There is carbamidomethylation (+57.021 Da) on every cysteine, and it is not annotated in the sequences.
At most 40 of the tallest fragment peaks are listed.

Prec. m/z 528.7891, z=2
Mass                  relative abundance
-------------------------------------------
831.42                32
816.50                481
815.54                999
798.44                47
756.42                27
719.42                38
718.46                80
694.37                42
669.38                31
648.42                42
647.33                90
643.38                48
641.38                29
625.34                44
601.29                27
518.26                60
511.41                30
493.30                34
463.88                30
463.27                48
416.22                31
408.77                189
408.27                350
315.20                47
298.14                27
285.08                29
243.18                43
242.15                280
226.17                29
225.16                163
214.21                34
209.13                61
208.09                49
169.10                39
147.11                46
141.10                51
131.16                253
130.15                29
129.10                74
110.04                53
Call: LQPAESNGLK, probability 0.99
PTMs: none
Chemical formula: C45H77N13O16
Monoisotopic mass: 1055.5611 Da
Backbone bonds with an ion: 5 of 9
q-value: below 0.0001
Source protein: Iron-sulfur cluster carrier protein (Nmar_1234, A9A1F1)
Observed mass: 1055.564 Da
Order not shown by the fragments: L1-Q2, S6-L9
Interpreted peaks: 129.10 (y1-H2O) | 147.11 (y1) | 214.21 (a2) | 225.16 (b2-NH3) | 242.15 (b2) | 408.27 (y8^2) | 518.26 (y5) | 647.33 (y6) | 648.42 (y6 13C) | 718.46 (y7) | 719.42 (y7 13C) | 798.44 (y8-NH3) | 815.54 (y8) | 816.50 (y8 13C)

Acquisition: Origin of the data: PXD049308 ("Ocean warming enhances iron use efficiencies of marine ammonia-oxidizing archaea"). Sample organism: Nitrosopumilus maritimus SCM1. Sample details: strain: SCM1; material: whole cells; medium: trace metal clean medium with 1 mM ammonia. Proteins were subjected to digestion with trypsin. Which instrument? Orbitrap Fusion. Low-resolution MS/MS; allow 0.5 m/z on fragment masses.